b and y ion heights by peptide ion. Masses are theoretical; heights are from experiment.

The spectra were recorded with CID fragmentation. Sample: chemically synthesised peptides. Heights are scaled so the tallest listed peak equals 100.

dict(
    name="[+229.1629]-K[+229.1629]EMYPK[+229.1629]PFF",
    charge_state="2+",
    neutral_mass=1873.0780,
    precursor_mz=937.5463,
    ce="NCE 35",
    ions={1464.8851: (5, "b6"), 1287.6646: (9, "y8"), 1158.6219: (8, "y7"), 1107.6273: (2, "b5"), 1027.5814: (9, "y6"), 1010.5745: (28, "b4"), 864.5181: (40, "y5"), 855.0068: (44, "b8²⁺"), 847.5112: (16, "b3"), 781.4726: (4, "b7²⁺"), 767.4653: (4, "y4"), 732.9462: (100, "b6²⁺"), 716.4707: (14, "b2"), 644.3359: (2, "y8²⁺"), 587.4281: (12, "b1"), 410.2074: (2, "y3"), 313.1547: (1, "y2")}
)

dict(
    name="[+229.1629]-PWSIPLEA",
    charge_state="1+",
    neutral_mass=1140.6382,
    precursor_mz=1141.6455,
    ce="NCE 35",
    ions={1052.5978: (71, "b7"), 923.5552: (21, "b6"), 810.4711: (3, "b5"), 713.4184: (100, "b4"), 600.3343: (33, "b3"), 513.3023: (8, "b2"), 429.2344: (11, "y4")}
)

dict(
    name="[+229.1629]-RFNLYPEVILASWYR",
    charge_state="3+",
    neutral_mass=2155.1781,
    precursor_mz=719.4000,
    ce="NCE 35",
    ions={1509.8101: (1, "y12"), 1396.7260: (2, "y11"), 1361.7778: (3, "b9"), 1248.6938: (8, "b8"), 1233.6626: (32, "y10"), 1149.6254: (8, "b7"), 1136.6099: (8, "y9"), 1007.5673: (22, "y8"), 991.5405: (7, "b14²⁺"), 923.5300: (40, "b5"), 908.4988: (44, "y7"), 816.9692: (12, "b12²⁺"), 795.4148: (62, "y6"), 773.4532: (23, "b11²⁺"), 760.4667: (13, "b4"), 737.9346: (33, "b10²⁺"), 698.8666: (11, "y11²⁺"), 682.3307: (78, "y5"), 681.3926: (72, "b9²⁺"), 647.3827: (4, "b3"), 624.8505: (89, "b8²⁺"), 617.3350: (10, "y10²⁺"), 611.2936: (45, "y4"), 575.3163: (100, "b7²⁺"), 533.3397: (1, "b2"), 524.2616: (8, "y3"), 510.7950: (15, "b6²⁺"), 462.2687: (27, "b5²⁺"), 454.7531: (1, "y7²⁺"), 386.2713: (1, "b1"), 380.7370: (9, "b4²⁺"), 338.1823: (2, "y2"), 324.1950: (9, "b3²⁺")}
)